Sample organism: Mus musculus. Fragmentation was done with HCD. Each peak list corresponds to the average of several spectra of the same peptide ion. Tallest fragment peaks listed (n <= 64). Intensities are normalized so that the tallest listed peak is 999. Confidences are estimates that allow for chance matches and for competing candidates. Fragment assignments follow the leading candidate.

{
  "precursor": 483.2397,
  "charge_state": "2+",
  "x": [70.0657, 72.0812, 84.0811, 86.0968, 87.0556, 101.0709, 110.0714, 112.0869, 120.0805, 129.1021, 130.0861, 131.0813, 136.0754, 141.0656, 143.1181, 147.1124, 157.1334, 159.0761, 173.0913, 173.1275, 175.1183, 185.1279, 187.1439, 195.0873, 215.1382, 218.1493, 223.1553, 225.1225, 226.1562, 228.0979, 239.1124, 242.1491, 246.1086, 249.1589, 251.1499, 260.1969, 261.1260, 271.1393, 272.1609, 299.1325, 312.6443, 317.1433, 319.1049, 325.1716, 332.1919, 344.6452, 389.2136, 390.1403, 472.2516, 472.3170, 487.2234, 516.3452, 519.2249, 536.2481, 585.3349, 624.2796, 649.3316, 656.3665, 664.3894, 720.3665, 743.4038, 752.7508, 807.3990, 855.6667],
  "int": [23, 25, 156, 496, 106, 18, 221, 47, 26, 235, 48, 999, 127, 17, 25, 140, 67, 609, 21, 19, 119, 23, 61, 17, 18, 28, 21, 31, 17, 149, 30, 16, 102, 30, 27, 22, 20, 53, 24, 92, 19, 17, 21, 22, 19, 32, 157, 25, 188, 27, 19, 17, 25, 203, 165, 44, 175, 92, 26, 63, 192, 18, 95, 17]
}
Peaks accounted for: y1 = 147.1124, y2 = 218.1493, y3 = 332.1919, y4 = 389.2136, y5 = 536.2481, y6 = 649.3316, y6++ = 325.1716, y7 = 720.3665, y8 = 807.3990, b2 = 159.0761, b3 = 246.1086, b4 = 317.1433, y1-H2O = 129.1021, y1-NH3 = 130.0861, y5-CH4SO = 472.2516, y5-NH3 = 519.2249, y6-CH4SO = 585.3349, y7-CH4SO = 656.3665, y8-CH4SO = 743.4038, b2-H2O = 141.0656, b3-H2O = 228.0979, b4-H2O = 299.1325, a2 = 131.0813, AI-CO internal = 157.1334, AI internal = 185.1279, IM(ox) internal = 261.1260, SAI internal = 272.1609, M(ox)GN internal = 319.1049, M(ox)GNA internal = 390.1403, imm K-NH3 = 84.0811, imm L/I = 86.0968, imm N = 87.0556
Best hit: SASAIM(ox)GNAK (confidence 0.99)
Modifications: oxidation on M6 | Theoretical neutral mass: 964.4648 Da | Explained intensity: 79% | Organism: Mus musculus